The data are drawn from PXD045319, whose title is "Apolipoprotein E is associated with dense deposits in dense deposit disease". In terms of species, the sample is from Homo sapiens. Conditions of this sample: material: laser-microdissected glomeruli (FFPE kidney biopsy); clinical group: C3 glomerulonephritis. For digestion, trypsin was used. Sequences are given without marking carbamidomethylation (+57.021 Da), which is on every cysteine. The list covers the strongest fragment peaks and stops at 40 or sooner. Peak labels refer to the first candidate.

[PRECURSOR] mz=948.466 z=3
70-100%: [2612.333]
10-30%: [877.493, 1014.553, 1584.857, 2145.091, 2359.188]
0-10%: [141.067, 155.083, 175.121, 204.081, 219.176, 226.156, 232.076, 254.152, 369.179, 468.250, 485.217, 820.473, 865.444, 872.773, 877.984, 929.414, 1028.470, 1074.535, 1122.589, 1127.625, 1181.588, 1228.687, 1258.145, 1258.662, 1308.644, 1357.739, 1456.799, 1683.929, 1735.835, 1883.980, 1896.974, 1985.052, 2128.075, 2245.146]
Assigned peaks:
ion	m/z
y1	175.121
y7	820.473
y8	877.493
y9	1014.553
y11	1228.687
y12	1357.739
y13	1456.799
y15	1584.857
y16	1683.929
y17++	877.984
y19	1985.052
y20	2145.091
y21++	1122.589
y22	2359.188
y24++	1258.145
y25	2612.333
b2	232.076
b5	485.217
y20-NH3	2128.075
a2	204.081
int PG	155.083
int PGV	254.152
int PGVD	369.179
int PGVDV	468.250
Match: CAPGVDVCTEAVGAVETIHGQFSLAVR
Probability correct: 99%
Molecular formula: C121H195N35O40S2; Calculated mass: 2842.3742 Da; Bonds covered: 16 of 26; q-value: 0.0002; Protein: Ly6/PLAUR domain-containing protein 3 (LYPD3, O95274)